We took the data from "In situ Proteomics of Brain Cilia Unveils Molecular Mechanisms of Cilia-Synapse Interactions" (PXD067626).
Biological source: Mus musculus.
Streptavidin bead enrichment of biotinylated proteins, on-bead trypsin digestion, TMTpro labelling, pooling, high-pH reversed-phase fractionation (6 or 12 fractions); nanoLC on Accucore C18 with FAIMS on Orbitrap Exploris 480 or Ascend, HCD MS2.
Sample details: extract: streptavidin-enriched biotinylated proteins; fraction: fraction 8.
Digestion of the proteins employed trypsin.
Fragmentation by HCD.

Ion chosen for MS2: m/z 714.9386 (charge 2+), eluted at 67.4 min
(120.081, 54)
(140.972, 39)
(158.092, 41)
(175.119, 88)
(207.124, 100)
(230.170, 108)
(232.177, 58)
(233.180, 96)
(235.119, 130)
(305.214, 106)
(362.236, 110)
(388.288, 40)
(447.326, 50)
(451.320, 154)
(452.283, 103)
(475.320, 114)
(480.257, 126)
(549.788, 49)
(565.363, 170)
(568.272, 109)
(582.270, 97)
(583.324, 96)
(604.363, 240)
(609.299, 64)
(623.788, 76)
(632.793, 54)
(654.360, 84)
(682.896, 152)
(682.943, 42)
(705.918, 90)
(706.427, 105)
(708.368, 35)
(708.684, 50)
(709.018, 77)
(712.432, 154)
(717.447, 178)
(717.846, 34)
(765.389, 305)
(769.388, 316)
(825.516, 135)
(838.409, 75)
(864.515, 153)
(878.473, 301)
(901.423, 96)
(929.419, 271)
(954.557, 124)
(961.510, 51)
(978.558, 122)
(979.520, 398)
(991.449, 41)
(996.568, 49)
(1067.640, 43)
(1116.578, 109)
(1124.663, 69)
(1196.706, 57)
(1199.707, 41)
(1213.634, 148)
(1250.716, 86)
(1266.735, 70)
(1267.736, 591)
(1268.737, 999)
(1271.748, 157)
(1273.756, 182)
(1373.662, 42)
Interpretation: (+304.21)-IGELFNK(+304.21) - 70%; alternatively (+304.21)-GIELFNK(+304.21) - 25%
Two adjacent residues could be the other way round.
Peak assignments, assuming the first: y1 at 451.32, y2 at 565.36, y3 at 712.43, y4 at 825.52, y5 at 954.56, b2 at 475.32, b3 at 604.36, b4 at 717.45, b5 at 864.52, b6 at 978.56, a2 at 447.33, parent-NH3(2+) at 706.43, Imm-F at 120.08, cleaved tag at 305.21